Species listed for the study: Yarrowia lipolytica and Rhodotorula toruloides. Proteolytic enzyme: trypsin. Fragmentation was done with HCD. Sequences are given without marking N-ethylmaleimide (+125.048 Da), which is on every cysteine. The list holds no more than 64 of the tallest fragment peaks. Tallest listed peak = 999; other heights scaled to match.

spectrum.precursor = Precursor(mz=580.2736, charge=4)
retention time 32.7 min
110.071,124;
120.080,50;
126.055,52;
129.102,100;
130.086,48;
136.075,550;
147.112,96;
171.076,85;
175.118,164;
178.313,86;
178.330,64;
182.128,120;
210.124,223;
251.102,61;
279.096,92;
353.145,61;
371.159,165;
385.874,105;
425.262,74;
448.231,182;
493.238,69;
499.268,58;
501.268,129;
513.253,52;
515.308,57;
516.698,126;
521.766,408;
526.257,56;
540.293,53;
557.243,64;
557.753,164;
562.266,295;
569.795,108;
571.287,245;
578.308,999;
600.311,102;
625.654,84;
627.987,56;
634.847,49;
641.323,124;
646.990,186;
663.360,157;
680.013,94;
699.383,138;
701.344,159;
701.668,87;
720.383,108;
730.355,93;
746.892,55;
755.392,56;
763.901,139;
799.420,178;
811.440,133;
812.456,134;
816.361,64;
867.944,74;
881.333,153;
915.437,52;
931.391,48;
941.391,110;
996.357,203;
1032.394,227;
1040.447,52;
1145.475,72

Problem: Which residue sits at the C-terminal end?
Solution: Arginine, written R.

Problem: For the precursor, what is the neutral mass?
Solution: 2317.065 Da, found by subtracting 1.00728 from the m/z and multiplying the difference by 4.

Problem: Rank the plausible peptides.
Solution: ESYGM[Oxidation]HASNGILFNHESPRR
Assignment confidence: secure

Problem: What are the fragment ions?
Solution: y1 at 175.118, y4 at 515.308, y7^2 at 448.231, y8^2 at 521.766, y9^2 at 578.308, y9^3 at 385.874, y10^2 at 634.847, y11^2 at 663.360, y12^2 at 720.383, y13^2 at 763.901, y14^2 at 799.420, y15^2 at 867.944, y16^3 at 627.987, y17^3 at 646.990, y18^3 at 701.344, y18^4 at 526.257, y19^3 at 730.355, y8-NH3^2 at 513.253, y9-NH3^2 at 569.795, y13-NH3^2 at 755.392, b10-H2O at 1032.394, b10-H2O^2 at 516.698, b11-H2O at 1145.475, int. SY at 251.102, H immonium at 110.071, F immonium at 120.080, Y immonium at 136.075